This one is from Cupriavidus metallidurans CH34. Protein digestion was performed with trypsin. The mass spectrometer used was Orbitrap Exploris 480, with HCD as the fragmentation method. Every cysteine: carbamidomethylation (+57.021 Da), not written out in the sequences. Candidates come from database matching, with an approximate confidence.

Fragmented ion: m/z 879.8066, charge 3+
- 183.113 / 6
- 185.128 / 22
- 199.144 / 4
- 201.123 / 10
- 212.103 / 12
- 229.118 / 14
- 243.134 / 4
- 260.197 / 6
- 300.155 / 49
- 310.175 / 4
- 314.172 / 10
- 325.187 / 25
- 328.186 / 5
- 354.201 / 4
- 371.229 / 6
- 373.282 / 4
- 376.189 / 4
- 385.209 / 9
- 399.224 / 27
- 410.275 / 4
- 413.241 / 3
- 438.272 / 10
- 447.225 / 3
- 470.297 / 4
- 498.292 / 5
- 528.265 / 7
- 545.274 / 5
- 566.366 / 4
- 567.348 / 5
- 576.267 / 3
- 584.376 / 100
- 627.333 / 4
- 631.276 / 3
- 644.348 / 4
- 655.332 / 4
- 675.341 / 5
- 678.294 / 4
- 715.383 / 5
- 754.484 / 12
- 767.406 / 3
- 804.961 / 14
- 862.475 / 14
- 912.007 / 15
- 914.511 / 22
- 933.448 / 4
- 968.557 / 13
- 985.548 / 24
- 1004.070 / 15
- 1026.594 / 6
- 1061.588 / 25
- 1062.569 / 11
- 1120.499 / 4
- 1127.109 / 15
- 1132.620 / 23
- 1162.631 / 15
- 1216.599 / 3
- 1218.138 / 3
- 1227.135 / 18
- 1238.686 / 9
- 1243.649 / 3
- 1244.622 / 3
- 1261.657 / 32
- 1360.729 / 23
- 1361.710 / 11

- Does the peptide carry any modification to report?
  None to report.

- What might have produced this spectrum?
  1. AIEAMDALVDTLRPDVVIAVGQAGGR	high

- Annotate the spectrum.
  * 545.274 = y6+
* 644.348 = y7+
* 715.383 = y8+
* 1026.594 = y11+
* 1238.686 = y13+
* 804.961 = y16++
* 862.475 = y17++
* 912.007 = y18++
* 968.557 = y19++
* 1004.070 = y20++
* 1061.588 = y21++
* 1127.109 = y22++
* 1162.631 = y23++
* 1227.135 = y24++
* 185.128 = b2+
* 314.172 = b3+
* 385.209 = b4+
* 631.276 = b6+
* 1218.138 = y24-H2O++
* 300.155 = int DAL
* 328.186 = int LVD
* 399.224 = int DALV